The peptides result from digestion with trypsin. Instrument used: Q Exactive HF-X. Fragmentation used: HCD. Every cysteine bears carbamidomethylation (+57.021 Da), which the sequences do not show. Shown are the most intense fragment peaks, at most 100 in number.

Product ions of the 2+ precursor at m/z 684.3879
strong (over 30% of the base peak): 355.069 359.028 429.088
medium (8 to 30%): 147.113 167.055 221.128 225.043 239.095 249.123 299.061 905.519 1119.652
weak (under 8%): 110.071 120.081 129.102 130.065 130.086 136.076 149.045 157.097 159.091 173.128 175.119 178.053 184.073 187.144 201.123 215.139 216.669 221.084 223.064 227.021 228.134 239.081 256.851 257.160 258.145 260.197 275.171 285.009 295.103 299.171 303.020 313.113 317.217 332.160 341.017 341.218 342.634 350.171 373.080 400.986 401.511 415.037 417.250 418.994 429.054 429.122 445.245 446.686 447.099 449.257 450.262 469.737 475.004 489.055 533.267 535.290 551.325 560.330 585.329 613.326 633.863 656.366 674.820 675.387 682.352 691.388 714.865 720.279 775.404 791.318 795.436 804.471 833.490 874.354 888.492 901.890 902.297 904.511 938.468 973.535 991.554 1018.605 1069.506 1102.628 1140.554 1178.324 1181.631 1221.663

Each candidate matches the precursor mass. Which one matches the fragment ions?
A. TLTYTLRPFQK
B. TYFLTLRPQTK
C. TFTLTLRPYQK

C, i.e. TFTLTLRPYQK. Matching the b and y ions to the spectrum gives 6 for A, 3 for B and 15 for C.

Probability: 99%
Fragment ions: [(221.128, "a2"), (1119.652, "y9"), (249.123, "b2"), (905.519, "y7"), (147.113, "y1"), (1018.605, "y8"), (129.102, "y1-H2O"), (332.160, "b3-H2O"), (350.171, "b3"), (804.471, "y6"), (120.081, "imm(F)"), (560.330, "y9++"), (535.290, "y4"), (136.076, "imm(Y)"), (130.086, "y1-NH3"), (675.387, "p-H2O++"), (691.388, "y5"), (551.325, "y9-H2O++"), (633.863, "y10++"), (258.145, "y2-NH3"), (445.245, "b4-H2O"), (257.160, "y2-H2O"), (888.492, "y7-NH3"), (833.490, "b7"), (275.171, "y2"), (1221.663, "b10"), (417.250, "b7++"), (1102.628, "y9-NH3")]